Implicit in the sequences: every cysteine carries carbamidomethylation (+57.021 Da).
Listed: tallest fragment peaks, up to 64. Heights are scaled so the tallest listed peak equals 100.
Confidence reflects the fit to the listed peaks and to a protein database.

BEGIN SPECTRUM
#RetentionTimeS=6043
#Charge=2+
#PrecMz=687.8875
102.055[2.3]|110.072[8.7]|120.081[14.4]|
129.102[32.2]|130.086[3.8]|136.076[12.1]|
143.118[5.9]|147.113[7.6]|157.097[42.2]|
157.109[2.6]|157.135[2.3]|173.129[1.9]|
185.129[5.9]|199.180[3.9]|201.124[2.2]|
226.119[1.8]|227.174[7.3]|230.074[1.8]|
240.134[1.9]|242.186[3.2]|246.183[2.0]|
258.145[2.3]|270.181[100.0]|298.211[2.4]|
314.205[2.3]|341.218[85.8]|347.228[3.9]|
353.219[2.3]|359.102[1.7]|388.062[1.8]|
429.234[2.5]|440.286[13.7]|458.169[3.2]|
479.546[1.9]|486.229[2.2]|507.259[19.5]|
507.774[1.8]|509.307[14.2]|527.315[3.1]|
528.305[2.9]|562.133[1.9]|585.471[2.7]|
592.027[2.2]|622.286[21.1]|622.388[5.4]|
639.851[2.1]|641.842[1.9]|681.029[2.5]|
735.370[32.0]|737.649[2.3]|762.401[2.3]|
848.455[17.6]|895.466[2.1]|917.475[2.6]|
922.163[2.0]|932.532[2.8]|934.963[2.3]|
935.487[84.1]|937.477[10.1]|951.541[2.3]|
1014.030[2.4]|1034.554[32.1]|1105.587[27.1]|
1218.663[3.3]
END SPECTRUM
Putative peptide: [Carbamyl]-LLAVSLLDCTVK (confidence 99%)
Modifications: carbamylation on the N-terminus; Molecular formula: C60H107N15O19S; Calculated monoisotopic mass: 1373.7588 Da; Error: +1.2 ppm; Backbone bonds with an ion: 11 of 11; Protein match: WD repeat-containing protein 3 (WDR3, Q9UNX4); Position in protein: 563-574; Taxon: Homo sapiens
Annotated peaks: 129.10 [a1]; 130.09 [y1-17]; 147.11 [y1]; 157.10 [b1]; 157.14 [LA-28 internal]; 173.13 [SL-28 internal]; 185.13 [LA internal]; 199.18 [LL-28 internal]; 201.12 [SL internal]; 227.17 [LL internal]; 240.13 [AVS-18 internal]; 242.19 [a2]; 246.18 [y2]; 258.15 [AVS internal]; 270.18 [b2]; 314.21 [SLL internal]; 341.22 [b3]; 347.23 [y3]; 429.23 [SLLD internal]; 440.29 [b4]; 507.26 [y4]; 509.31 [b5-18]; 527.32 [b5]; 622.29 [y5]; 622.39 [b6-18]; 735.37 [y6]; 848.46 [y7]; 917.48 [y8-18]; 935.49 [y8]; 1034.55 [y9]; 1105.59 [y10]

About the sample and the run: In terms of species, the sample is from Homo sapiens. Sample conditions: strain: U2OS; treatment: hydroxyurea; time: 24 h; extract: His10-SUMO-2 conjugate purification (denaturing). Digested with trypsin. Precursor fragmentation: HCD.